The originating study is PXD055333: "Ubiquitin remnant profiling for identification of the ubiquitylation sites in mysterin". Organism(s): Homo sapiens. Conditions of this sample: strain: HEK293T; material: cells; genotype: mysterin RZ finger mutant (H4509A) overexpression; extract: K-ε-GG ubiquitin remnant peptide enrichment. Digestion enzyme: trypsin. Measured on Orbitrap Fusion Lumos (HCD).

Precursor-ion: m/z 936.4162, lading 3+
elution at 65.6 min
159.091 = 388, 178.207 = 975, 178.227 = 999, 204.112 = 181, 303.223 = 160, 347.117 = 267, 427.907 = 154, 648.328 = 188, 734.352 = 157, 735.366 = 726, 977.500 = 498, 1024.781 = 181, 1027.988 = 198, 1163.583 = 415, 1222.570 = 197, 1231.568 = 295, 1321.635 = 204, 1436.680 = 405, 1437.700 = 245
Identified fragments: 159.091 is immonium W | 347.117 is b2 | 648.328 is y6 | 735.366 is y7 | 977.500 is y8 | 1163.583 is y9 | 1222.570 is y22-NH3++ | 1321.635 is y11 | 1436.680 is y12
Shortlist:
- WC[Carbamidomethyl]SYSASNNSTIDSAWK[GG]SGETSVR 0.90
Mods: carbamidomethylation on C2 and a diglycine remnant of ubiquitin on K17 | Formula: C117H175N35O44S | Theoretical neutral mass: 2806.2253 Da | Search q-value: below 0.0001 | Residues whose order the peaks leave open: W1-C2, S3-I12, S14-A15, G19-R24